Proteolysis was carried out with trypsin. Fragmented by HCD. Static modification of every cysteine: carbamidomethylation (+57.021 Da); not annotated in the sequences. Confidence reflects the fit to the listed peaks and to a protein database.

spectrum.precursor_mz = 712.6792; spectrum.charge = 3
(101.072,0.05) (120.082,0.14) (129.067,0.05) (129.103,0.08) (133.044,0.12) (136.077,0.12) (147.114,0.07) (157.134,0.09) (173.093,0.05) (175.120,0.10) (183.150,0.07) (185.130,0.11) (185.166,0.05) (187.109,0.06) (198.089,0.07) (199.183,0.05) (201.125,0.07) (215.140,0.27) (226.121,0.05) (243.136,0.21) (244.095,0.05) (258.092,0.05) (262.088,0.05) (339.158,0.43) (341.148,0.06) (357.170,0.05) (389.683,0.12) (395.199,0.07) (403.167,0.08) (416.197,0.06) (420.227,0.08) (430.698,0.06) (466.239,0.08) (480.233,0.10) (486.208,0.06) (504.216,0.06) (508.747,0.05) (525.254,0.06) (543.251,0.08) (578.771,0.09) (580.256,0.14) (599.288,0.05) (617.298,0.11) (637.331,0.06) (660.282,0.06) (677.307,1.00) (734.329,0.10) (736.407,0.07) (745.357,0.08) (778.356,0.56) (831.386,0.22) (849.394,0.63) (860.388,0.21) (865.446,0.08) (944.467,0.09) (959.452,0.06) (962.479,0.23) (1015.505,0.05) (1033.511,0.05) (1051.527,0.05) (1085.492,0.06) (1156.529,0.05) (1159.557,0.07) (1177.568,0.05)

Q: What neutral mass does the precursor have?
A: 2135.016 Da, obtained as 3 × (m/z − 1.00728).

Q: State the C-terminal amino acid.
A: R, that is, arginine.

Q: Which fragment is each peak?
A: {"y1+": 175.12, "y4+": 420.23, "y5+": 580.26, "y6+": 677.31, "y6++": 339.16, "y7+": 778.36, "y7++": 389.68, "y8+": 849.39, "y9+": 962.48, "y10+": 1033.51, "y12+": 1177.57, "b2+": 243.14, "b3+": 403.17, "b4+": 504.22, "b5+": 617.30, "b6+": 745.36, "b7+": 860.39, "b8+": 959.45, "y6-NH3+": 660.28, "y8-H2O+": 831.39, "y8-H2O++": 416.20, "y9-H2O+": 944.47, "y10-H2O+": 1015.51, "y10-NH3++": 508.75, "y12-H2O+": 1159.56, "b4-H2O+": 486.21, "b5-H2O+": 599.29, "b10-H2O+": 1085.49, "b11-H2O+": 1156.53, "a2+": 215.14, "int AL-CO": 157.13, "int AT": 173.09, "int AL": 185.13, "int QD": 244.10, "int PC": 258.09, "int CT": 262.09, "immonium Q": 101.07, "immonium C(cam)": 133.04}

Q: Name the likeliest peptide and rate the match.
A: IQ[Deamidated]CTLQDVGSALATPCSSAR
Estimated probability: 99%
Other contenders: none in contention

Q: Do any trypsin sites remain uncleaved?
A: None present.

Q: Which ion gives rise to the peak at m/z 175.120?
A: The signal at m/z 175.120 corresponds to y1+, namely the last residue (R), charge 1+.

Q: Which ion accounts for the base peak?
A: Ion y6+ is the peak at m/z 677.307: the last 6 residues (PCSSAR), charge 1+.